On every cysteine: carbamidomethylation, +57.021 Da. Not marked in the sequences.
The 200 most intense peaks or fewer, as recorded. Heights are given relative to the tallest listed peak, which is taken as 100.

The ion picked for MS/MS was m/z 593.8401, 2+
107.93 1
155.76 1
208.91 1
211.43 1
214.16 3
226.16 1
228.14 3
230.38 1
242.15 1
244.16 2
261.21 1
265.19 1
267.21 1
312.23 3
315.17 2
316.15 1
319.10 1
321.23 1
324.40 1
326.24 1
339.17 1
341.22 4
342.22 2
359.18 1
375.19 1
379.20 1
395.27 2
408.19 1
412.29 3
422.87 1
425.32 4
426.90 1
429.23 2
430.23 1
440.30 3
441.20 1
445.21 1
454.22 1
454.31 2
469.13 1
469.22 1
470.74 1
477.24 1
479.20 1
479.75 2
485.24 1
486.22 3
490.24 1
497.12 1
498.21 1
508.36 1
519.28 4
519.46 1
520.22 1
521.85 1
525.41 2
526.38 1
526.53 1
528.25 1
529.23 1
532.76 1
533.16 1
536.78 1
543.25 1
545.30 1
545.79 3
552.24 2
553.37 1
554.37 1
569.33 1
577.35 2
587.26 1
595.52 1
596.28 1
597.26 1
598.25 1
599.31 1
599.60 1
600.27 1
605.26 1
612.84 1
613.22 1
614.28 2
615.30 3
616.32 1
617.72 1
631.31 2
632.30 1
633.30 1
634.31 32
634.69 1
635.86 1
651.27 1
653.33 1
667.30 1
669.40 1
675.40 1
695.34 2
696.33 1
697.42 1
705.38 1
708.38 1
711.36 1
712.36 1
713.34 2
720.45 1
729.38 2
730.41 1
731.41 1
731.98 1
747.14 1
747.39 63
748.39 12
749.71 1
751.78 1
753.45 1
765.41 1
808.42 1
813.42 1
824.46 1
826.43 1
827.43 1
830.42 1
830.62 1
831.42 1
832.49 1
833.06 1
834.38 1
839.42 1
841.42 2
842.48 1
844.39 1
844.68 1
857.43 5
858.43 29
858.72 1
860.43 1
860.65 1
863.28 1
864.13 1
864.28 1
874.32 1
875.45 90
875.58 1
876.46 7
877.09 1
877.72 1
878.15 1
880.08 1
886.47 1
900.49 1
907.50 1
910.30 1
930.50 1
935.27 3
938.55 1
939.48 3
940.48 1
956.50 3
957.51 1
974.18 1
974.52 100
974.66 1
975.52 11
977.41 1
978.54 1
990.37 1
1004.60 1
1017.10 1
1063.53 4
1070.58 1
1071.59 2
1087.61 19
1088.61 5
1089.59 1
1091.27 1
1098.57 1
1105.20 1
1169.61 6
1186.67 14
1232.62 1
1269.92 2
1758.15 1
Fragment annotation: 226.16: y2-H2O | 242.15: int QL | 244.16: y2 | 312.23: b3 | 316.15: int LDS | 341.22: int LVQ | 429.23: y8-H2O^2 | 454.31: int LVQL | 519.28: y5 | 553.37: b5 | 554.37: b5+i | 634.31: y6 | 729.38: y7-H2O | 747.39: y7 | 748.39: y7+i | 824.46: b8-H2O | 842.48: b8 | 857.43: y8-H2O | 858.43: y8-NH3 | 875.45: y8 | 876.46: y8+i | 956.50: y9-H2O | 957.51: y9-H2O+i | 974.52: y9 | 975.52: y9+i | 1070.58: y10-NH3 | 1087.61: y10 | 1088.61: y10+i | 1186.67: precursor
Ranked matches:
1. VLVQLDSSTPK [99%]
Modified residues: none
Elemental formula: C52H91N13O18
Precursor mass error: +4.3 ppm
Matched intensity: 74%
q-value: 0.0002
Precursor neutral mass: 1185.666 Da
Residues whose order the peaks leave open: P10-K11

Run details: This one is from Phytophthora nicotianae. Sample conditions: material: zoospore flagella membrane fraction; time: zoospore stage; medium: V8 liquid medium, then 2% water agar for 7 days, zoospores released in water; extract: membrane-enriched (Mem-PER), SDS-PAGE gel band in-gel tryptic digest. The sample was digested using trypsin. The instrument used was timsTOF Pro.